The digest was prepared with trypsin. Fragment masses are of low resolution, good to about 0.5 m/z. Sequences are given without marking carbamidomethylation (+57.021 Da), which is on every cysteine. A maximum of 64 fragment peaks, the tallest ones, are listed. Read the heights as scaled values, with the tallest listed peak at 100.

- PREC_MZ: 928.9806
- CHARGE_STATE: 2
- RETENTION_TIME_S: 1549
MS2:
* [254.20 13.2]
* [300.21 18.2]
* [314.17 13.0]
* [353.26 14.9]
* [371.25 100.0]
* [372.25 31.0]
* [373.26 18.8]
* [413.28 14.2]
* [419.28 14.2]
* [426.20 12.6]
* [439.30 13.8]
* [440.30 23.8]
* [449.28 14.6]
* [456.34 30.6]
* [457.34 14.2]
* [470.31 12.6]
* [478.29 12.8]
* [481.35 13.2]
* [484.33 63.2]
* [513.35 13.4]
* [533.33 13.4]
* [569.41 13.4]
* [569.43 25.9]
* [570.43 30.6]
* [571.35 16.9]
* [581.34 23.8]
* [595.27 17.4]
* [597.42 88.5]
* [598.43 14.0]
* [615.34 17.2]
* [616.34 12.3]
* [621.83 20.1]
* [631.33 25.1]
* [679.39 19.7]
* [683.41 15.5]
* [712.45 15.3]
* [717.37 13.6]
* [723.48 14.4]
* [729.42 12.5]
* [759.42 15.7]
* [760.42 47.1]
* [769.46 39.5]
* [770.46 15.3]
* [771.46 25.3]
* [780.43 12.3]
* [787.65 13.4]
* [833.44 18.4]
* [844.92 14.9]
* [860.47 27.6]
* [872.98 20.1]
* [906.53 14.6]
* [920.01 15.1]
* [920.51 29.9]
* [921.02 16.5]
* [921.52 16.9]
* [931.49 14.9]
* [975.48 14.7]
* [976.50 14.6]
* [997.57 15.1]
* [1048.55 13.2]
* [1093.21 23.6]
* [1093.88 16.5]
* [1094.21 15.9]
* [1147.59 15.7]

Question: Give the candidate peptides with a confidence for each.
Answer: LWALLDGIDTPENMIR - 99%

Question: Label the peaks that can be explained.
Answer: {"419.28": "y3", "533.33": "y4", "759.42": "y6", "860.47": "y7", "975.48": "y8", "300.21": "b2", "371.25": "b3", "484.33": "b4", "597.42": "b5", "712.45": "b6", "769.46": "b7", "997.57": "b9", "353.26": "b3-H2O", "456.34": "a4", "569.43": "a5", "920.01": "parent-H2O++", "372.25": "b3 iso1", "598.43": "b5 iso1", "770.46": "b7 iso1"}

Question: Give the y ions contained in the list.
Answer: y3, y4, y6, y7 and y8.